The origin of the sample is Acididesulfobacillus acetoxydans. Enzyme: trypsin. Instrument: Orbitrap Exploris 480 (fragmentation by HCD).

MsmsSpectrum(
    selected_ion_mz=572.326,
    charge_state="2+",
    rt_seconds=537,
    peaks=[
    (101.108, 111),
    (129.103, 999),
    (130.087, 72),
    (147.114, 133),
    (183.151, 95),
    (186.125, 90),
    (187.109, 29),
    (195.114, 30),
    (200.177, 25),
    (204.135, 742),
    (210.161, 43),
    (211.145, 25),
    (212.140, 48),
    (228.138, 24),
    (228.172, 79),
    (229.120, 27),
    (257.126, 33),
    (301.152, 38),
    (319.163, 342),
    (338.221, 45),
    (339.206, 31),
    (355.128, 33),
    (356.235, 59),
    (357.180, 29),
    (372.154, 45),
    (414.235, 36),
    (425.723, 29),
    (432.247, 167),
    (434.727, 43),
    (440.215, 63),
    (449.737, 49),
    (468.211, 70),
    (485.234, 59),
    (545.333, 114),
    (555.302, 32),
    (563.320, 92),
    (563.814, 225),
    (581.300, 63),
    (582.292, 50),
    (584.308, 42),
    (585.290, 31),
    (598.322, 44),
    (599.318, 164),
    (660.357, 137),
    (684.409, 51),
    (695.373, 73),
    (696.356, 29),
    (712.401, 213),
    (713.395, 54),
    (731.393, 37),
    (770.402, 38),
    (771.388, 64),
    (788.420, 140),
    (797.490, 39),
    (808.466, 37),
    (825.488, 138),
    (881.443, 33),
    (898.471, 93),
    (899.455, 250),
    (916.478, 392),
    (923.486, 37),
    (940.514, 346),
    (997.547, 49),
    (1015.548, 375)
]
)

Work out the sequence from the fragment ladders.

The 2+ precursor ion, m/z 572.326, has neutral mass 1142.637 Da.

For the y series, read from the C-terminus and start from water plus a proton (19.018):
y1 147.114: +128.096 = K
y2 204.135: +57.021 = G
y3 319.163: +115.028 = D
y4 432.247: +113.084 = L/I
y5 545.333: +113.086 = L/I
y6 660.357: +115.024 = D
y7 788.420: +128.063 = Q
y8 916.478: +128.058 = Q
y9 1015.548: +99.070 = V
Taking the last y ion from MH+ leaves 128.10 = K

b series from the N-terminal end, starting value H+ (1.007):
b2 228.172: +227.165 = a gap that may be K + V (this step gives no order)
b3 356.235: +128.063 = Q
b5 599.318: +243.083 = a gap that may be D + Q, or E + N, or G + W (this step gives no order)
b6 712.401: +113.083 = L/I
b7 825.488: +113.087 = L/I
b8 940.514: +115.026 = D
Step from the last b ion to MH+ less water: 185.12 = a gap that may be G + K (this step gives no order)

The match is KVQQDIIDGK (calculated mass 1142.630 Da). The ladders do not distinguish L from I.

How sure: near certain
Fragment annotation: [(129.103, "y1-H2O"), (204.135, "y2"), (916.478, "y8"), (1015.548, "y9"), (940.514, "b8"), (319.163, "y3"), (899.455, "y8-NH3"), (563.814, "precursor-NH3++"), (712.401, "b6"), (432.247, "y4"), (599.318, "b5"), (788.420, "y7"), (825.488, "b7"), (660.357, "y6"), (147.114, "y1"), (545.333, "y5"), (101.108, "a1"), (898.471, "y8-H2O"), (563.320, "precursor-H2O++"), (186.125, "y2-H2O"), (228.172, "b2"), (695.373, "b6-NH3"), (130.087, "y1-NH3"), (771.388, "y7-NH3"), (485.234, "int. QQDI"), (356.235, "b3"), (684.409, "a6"), (582.292, "b5-NH3"), (449.737, "y8-H2O++"), (338.221, "b3-H2O"), (372.154, "int. QQD"), (210.161, "b2-H2O"), (797.490, "a7"), (301.152, "y3-H2O"), (770.402, "y7-H2O"), (923.486, "b8-NH3"), (808.466, "b7-NH3"), (414.235, "y4-H2O"), (257.126, "int. QQ"), (339.206, "b3-NH3"), (357.180, "int. QDI"), (187.109, "y2-NH3"), (229.120, "int. DI"), (200.177, "a2"), (211.145, "b2-NH3"), (228.138, "int. VQ")]